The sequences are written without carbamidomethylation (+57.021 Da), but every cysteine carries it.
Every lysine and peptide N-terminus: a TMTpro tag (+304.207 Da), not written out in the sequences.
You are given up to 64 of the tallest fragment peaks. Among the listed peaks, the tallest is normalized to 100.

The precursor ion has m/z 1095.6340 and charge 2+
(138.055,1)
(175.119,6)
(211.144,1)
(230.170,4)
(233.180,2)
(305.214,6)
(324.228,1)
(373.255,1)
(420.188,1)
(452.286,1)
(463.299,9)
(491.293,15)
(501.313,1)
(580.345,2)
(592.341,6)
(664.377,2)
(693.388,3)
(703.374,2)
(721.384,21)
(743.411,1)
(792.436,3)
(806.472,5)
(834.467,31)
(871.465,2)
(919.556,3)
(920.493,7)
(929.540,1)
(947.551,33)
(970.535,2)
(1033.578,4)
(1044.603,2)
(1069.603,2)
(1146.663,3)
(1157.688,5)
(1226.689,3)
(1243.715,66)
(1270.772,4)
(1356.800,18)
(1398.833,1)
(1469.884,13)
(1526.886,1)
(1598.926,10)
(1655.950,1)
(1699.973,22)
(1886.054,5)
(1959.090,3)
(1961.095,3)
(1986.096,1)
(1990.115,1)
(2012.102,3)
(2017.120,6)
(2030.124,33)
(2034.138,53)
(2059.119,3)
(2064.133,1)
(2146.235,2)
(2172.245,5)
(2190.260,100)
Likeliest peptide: WTELLPLIQQYQVVR
Match probability: 99%
PTMs: only the fixed ones
Theoretical neutral mass: 2189.2533 Da
Explained intensity: 76%
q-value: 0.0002
From protein: Ribonuclease inhibitor (Rnh1, P29315)
Protein positions: 15-29
Protein's organism: Rattus norvegicus
Order taken from the database: none
Annotation: 2190.260 p, 1243.715 y10, 947.551 b5, 834.467 b4, 1699.973 y14, 721.384 b3, 1356.800 y11, 491.293 b1, 1469.884 y12, 1598.926 y13, 463.299 a1, 920.493 y7, 305.214 tag ion, 592.341 b2, 175.119 y1, 1157.688 b7, 806.472 a4, 1033.578 y8, 1270.772 b8, 792.436 y6, 919.556 a5, 1226.689 y10-NH3, 693.388 a3, 1146.663 y9, 703.374 b3-H2O, 664.377 y5, 580.345 PLIQQ internal, 1044.603 b6, 743.411 PLIQQY internal, 1526.886 b10, 501.313 y4, 1398.833 b9, 211.144 LP internal, 324.228 LLP internal, 452.286 PLIQ internal, 373.255 y3, 929.540 b5-H2O, 420.188 QQY internal

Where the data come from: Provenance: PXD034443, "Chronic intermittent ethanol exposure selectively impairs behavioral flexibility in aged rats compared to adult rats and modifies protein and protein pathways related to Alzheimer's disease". organism=Rattus norvegicus. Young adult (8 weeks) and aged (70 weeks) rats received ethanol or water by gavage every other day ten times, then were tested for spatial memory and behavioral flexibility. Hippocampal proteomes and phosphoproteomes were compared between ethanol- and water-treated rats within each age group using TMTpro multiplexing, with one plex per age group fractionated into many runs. Sample details: material: hippocampus; time: young adult (8 weeks old at start); tmt mix: ethanol gavage and water gavage rats; fraction: 22. The protease used was trypsin. Measured on Q Exactive HF.